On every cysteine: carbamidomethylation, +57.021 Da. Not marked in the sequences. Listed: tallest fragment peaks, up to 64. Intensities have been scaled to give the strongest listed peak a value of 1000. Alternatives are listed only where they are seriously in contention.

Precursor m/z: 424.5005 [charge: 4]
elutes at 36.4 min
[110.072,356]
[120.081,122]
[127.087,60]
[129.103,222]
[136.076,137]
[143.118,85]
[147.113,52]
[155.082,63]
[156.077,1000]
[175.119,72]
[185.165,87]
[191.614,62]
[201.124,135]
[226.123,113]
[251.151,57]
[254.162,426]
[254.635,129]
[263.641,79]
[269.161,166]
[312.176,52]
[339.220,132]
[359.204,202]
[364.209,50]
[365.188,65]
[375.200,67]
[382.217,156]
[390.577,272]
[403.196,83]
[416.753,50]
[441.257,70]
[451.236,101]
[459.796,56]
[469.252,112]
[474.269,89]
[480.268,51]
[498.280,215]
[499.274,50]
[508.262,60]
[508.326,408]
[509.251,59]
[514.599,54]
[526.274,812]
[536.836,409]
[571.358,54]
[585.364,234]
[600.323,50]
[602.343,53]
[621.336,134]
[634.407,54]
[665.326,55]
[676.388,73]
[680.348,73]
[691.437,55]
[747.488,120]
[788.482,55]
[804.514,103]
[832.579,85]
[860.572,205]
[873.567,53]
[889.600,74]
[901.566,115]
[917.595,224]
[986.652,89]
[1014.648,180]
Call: RPQSGPGPARPVLLLH, 99%
Modified residues: none | Formula: C76H127N25O19 | Calculated monoisotopic mass: 1693.9740 Da | Explained intensity: 63% | Protein's organism: Homo sapiens | Neutral mass: 1693.973 Da
Assigned peaks: {"y1+": 156.077, "y2+": 269.161, "y8++": 459.796, "y9++": 508.326, "y9+++": 339.220, "y10++": 536.836, "y11++": 585.364, "y11+++": 390.577, "b2+": 254.162, "b3+": 382.217, "b3++": 191.614, "b4+": 469.252, "b5+": 526.274, "b5++": 263.641, "b7+": 680.348, "y2-H2O+": 251.151, "y8-NH3+": 901.566, "b3-H2O+": 364.209, "b4-H2O++": 226.123, "b5-H2O+": 508.262, "b5-NH3+": 509.251, "b5-H2O++": 254.635, "a4+": 441.257, "a5+": 498.280, "GP-CO internal": 127.087, "GP internal": 155.082, "PARPVL internal": 634.407, "immonium H": 110.072}

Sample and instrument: Source species: Homo sapiens. Tandem mass spectra were obtained by HCD.